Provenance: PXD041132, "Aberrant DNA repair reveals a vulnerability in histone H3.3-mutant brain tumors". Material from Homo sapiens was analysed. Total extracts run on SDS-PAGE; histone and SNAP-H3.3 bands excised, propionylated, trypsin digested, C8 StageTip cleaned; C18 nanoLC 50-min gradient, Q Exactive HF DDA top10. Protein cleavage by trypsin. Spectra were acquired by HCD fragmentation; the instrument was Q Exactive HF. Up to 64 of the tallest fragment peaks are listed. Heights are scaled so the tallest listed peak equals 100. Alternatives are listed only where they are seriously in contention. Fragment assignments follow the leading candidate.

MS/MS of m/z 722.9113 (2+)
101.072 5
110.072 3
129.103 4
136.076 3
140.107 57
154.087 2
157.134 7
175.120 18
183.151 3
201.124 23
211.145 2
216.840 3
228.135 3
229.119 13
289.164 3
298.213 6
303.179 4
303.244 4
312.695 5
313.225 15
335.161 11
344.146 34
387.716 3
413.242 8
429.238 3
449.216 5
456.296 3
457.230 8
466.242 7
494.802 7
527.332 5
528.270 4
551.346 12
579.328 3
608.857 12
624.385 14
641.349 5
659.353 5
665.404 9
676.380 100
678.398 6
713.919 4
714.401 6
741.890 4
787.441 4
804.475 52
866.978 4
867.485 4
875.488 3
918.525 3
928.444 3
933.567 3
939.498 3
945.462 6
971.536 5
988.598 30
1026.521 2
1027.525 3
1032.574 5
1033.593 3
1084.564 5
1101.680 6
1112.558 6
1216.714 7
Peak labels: {"y1 +R": 175.120, "y2 +Q": 303.179, "y3 +Y": 466.242, "y4 +I": 579.328, "y5 +P": 676.380, "y6 +K": 804.475, "y7 +K(prop)": 988.598, "y7(2+)": 494.802, "y8 +L": 1101.680, "y8(2+)": 551.346, "y9 +D": 1216.714, "y9(2+)": 608.857, "y10(2+) +L": 665.404, "b2 +DL": 229.119, "b3 +D": 344.146, "b4 +L": 457.230, "b5 +K(prop)": 641.349, "y3-17": 449.216, "y5-17": 659.353, "a2": 201.124, "a4": 429.238, "p-17(2+)": 714.401, "internal PI-28": 183.151, "internal PI": 211.145, "internal LK(prop)": 298.213, "internal K(prop)K": 313.225, "internal DLK(prop)": 413.242, "imm. Q": 101.072, "imm. Y": 136.076}
Proposed peptide: DLDLK(prop)KPIYQR (90%)
Modifications: propionylation on K5
Calculated mass: 1443.8086 Da
Precursor mass error: -0.4 ppm
Share of listed intensity explained: 67%
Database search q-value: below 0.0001
Protein match: S-adenosylmethionine synthase isoform type-2 (MAT2A, P31153)
Observed mass: 1443.808 Da